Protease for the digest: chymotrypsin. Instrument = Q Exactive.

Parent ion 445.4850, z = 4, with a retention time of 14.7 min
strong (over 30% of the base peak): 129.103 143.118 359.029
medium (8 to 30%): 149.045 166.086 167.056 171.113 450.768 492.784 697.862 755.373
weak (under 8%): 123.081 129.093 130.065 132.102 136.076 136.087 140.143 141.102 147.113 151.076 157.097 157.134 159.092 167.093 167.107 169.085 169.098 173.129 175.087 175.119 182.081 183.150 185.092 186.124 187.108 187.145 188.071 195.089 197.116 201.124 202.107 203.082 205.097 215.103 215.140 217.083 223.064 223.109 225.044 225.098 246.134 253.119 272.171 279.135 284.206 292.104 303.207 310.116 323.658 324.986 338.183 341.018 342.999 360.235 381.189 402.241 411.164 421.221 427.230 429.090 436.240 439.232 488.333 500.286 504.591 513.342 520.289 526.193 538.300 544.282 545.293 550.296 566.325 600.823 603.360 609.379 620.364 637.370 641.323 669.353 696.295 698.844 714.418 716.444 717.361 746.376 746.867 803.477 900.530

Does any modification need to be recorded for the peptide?
No modifications to list.

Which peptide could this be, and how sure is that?
1. VAVDGHTDNRPIRSEL, secure

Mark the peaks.
143.118 a_2, 492.784 y_8^2, 755.373 y_13^2, 697.862 y_12^2, 171.113 b_2, 600.823 y_10^2, 714.418 y_6, 132.102 y_1, 310.116 DGH internal, 746.867 y_13-17^2, 669.353 y_11^2, 550.296 y_9^2, 746.376 y_13-18^2, 411.164 DGHT internal

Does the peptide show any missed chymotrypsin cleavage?
No missed sites.